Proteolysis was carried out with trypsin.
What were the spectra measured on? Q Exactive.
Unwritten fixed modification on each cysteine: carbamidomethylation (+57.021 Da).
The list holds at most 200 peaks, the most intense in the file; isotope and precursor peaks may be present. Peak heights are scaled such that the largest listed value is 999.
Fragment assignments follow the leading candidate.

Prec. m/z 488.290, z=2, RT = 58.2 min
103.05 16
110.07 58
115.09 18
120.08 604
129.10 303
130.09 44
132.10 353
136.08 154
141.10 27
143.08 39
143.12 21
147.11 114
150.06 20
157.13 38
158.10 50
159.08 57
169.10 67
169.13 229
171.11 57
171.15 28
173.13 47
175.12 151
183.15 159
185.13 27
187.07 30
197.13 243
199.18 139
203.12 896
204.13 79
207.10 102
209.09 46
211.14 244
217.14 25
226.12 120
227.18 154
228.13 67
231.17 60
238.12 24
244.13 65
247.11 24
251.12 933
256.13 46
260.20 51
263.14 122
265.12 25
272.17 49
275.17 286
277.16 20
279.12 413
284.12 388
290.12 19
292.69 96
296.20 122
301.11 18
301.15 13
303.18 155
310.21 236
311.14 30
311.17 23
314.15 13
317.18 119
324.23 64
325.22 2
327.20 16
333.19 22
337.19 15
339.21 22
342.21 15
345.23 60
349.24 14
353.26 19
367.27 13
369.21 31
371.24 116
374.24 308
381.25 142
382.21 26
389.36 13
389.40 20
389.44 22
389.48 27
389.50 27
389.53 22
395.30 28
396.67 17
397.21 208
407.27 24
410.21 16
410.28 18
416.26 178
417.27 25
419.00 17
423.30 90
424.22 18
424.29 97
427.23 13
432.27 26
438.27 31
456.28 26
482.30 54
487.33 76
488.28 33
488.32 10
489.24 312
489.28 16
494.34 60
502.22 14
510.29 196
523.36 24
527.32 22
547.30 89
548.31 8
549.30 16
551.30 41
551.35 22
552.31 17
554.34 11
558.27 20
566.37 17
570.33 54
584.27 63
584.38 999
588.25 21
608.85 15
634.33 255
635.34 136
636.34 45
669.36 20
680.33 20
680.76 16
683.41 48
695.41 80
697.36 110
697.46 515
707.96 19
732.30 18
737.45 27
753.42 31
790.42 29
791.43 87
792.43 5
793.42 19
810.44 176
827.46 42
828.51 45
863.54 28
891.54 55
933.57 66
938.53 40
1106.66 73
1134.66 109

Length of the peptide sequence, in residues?
9 amino acid residues.

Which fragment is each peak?
120.08 is immonium F, 129.10 is y1-H2O, 130.09 is y1-NH3, 147.11 is y1, 204.13 is y2, 228.13 is VAG internal, 251.12 is a2, 275.17 is y3, 279.12 is b2, 292.69 is y6++, 310.21 is PIV internal, 324.23 is LPI internal, 349.24 is y7++, 374.24 is y4, 381.25 is PIVA internal, 423.30 is LPIV internal, 438.27 is PIVAG internal, 584.38 is y6, 697.46 is y7, 828.51 is y8

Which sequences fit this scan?
  FMLPIVAGK, probability 0.99
Further peaks fit a co-eluting peptide: LGANAMLGVSMAVAR, charge 3, m/z 487.60; its peaks: 171.11 is b2, 175.12 is y1, 345.23 is y3, 416.26 is y4, 427.23 is b5, 547.30 is y5, 558.27 is b6, 634.33 is y6, 790.42 is y8